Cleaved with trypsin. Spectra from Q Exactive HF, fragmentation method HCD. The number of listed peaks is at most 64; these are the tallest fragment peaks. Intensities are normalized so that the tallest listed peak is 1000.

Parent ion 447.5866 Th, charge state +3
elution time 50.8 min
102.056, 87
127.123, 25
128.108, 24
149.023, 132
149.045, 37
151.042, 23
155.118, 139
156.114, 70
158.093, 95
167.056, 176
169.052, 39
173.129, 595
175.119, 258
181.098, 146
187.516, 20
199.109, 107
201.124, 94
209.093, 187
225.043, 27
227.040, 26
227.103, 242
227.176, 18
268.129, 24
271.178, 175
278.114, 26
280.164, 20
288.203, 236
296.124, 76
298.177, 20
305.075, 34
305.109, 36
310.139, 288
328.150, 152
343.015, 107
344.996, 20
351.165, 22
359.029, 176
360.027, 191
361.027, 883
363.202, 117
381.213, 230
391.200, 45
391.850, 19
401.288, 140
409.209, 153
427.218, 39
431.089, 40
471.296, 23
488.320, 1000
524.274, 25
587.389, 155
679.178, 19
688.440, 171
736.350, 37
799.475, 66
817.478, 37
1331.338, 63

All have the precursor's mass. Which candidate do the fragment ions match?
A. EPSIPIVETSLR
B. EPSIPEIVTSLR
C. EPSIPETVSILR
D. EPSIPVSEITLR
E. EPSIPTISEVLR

C fits best. Matched b and y ion counts: 6 for A, 7 for B, 10 for C, 6 for D and 6 for E.

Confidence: confident, 99%
Fragment assignments: 488.320 [y4]; 173.129 [internal-SI-CO]; 310.139 [internal-PET-H2O]; 175.119 [y1]; 227.103 [b2]; 288.203 [y2]; 209.093 [b2-H2O]; 271.178 [y2-NH3]; 688.440 [y6]; 587.389 [y5]; 409.209 [b4-H2O]; 328.150 [internal-PET]; 401.288 [y3]; 199.109 [a2]; 158.093 [y1-NH3]; 201.124 [internal-SI]; 102.056 [a1]; 296.124 [b3-H2O]; 799.475 [y7-H2O]; 427.218 [b4]; 736.350 [b7-H2O]; 817.478 [y7]; 524.274 [b5]; 471.296 [y4-NH3]; 298.177 [internal-PSI]; 280.164 [internal-PSI-H2O]; 227.176 [internal-IL]